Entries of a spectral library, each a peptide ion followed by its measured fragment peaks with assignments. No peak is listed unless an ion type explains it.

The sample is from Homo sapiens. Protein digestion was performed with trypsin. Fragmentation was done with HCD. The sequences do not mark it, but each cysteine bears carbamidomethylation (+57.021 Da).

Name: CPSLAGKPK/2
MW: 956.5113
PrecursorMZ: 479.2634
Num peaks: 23
129.10 926 y1-18
130.09 192 y1-17
133.04 669 a1
147.11 393 y1
167.08 198 int(PS-18)
185.09 156 int(PS)
186.12 260 int(GK)
226.16 197 y2-18
230.10 401 a2
244.17 999 y2
257.16 207 int(AGK)
258.09 433 b2
327.11 228 b3-18
345.12 586 b3
399.25 899 y8^2
429.28 329 y4
458.21 139 b4
470.26 735 prec-18^2
470.75 751 prec-17^2
500.32 867 y5
613.40 349 y6
700.44 744 y7
797.49 532 y8
Certainty: 0.99

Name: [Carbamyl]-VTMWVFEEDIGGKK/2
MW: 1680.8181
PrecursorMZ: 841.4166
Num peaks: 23
115.09 96 a1
120.08 348 imm F
129.10 580 y1-18
130.09 170 y1-17
143.08 337 b1
147.11 87 y1
159.09 311 imm W
226.12 437 b2-18
228.13 462 int(IGG)
244.13 916 b2
347.17 120 a3
357.16 512 b3-18
375.17 449 b3
389.25 290 y4
419.18 95 int(TMW)
502.34 287 y5
561.24 135 b4
746.41 93 y7
875.44 318 y8
1022.51 999 y9
1121.59 653 y10
1307.65 343 y11
1539.73 92 y13
Certainty: 0.99

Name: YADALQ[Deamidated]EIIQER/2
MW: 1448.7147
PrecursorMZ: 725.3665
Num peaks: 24
136.08 999 imm Y
175.12 286 y1
185.13 53 int(AL)
187.07 112 int(AD)
207.11 388 a2
235.11 252 b2
242.15 56 int(IQ)
243.13 83 int(LQ[Deamidated])
258.11 157 int(QE)
304.16 200 y2
350.13 576 b3
371.19 159 int(IQE)
415.19 63 y3-17
432.22 86 y3
545.31 112 y4
658.39 136 y5
787.43 167 y6
898.46 139 y7-18
899.46 132 y7-17
916.47 616 y7
1029.56 326 y8
1100.60 177 y9
1215.62 391 y10
1286.66 119 y11
Certainty: 0.90
Also possible: YADALQEIIQ[Deamidated]ER (0.05)